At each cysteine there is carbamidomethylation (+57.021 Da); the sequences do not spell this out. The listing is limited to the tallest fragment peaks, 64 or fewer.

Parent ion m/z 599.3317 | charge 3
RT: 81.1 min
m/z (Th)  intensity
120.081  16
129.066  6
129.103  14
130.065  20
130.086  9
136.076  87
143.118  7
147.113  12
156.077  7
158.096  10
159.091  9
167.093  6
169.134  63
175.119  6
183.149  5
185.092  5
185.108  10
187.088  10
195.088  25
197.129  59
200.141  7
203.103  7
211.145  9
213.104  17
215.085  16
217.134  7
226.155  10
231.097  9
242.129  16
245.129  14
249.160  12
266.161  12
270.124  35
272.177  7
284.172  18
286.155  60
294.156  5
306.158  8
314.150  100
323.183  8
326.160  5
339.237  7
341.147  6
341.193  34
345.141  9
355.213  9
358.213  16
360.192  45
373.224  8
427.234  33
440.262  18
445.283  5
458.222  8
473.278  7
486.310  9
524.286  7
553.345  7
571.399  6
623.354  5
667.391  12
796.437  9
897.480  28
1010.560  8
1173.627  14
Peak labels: [(129.103, "y1-H2O"), (130.086, "y1-NH3"), (136.076, "imm(Y)"), (147.113, "y1"), (159.091, "imm(W)"), (167.093, "int. GH-CO"), (169.134, "int. PV-CO"), (183.149, "int. IP-CO"), (195.088, "int. GH"), (197.129, "int. PV"), (203.103, "int. TE-CO"), (211.145, "int. IP"), (231.097, "int. TE"), (266.161, "y2-H2O"), (284.172, "y2"), (286.155, "a2"), (294.156, "int. VGH"), (314.150, "b2"), (323.183, "y3-H2O"), (341.193, "y3"), (345.141, "int. TEN"), (360.192, "int. PVY"), (427.234, "b3"), (440.262, "y4"), (458.222, "int. ITEN"), (473.278, "int. IPVY"), (524.286, "b4"), (553.345, "y5"), (623.354, "b5"), (667.391, "y6"), (796.437, "y7"), (897.480, "y8"), (1010.560, "y9"), (1173.627, "y10")]
What it could be:
1) [Delta:H(2)C(2)]-TWIPVYITENLVGHK | 0.85
2) something else | 0.15
Mods: an acetaldehyde adduct on the N-terminus; Calculated monoisotopic mass: 1794.9669 Da; Intensity explained: 71%; Cleavages seen: 13 of 14; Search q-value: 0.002; From protein: Small ribosomal subunit protein uS19 (rpsS, Q73PM8); Protein positions: 56-70; Species: Treponema denticola; Order not shown by the fragments: T1-W2

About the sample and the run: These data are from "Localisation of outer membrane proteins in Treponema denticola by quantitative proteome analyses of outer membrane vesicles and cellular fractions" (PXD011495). Sample source (organism): Treponema denticola ATCC 35405. Label-free proteomics of Treponema denticola outer membrane vesicles and cellular fractions to localise outer membrane proteins and lipoproteins. Whole cell samples are compared with other fractions across replicates. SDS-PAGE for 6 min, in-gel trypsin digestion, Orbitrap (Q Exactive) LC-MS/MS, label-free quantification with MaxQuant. The sample: strain: ATCC 35405. For digestion, trypsin was used. The measurements used Q Exactive as the mass spectrometer and HCD for fragmentation.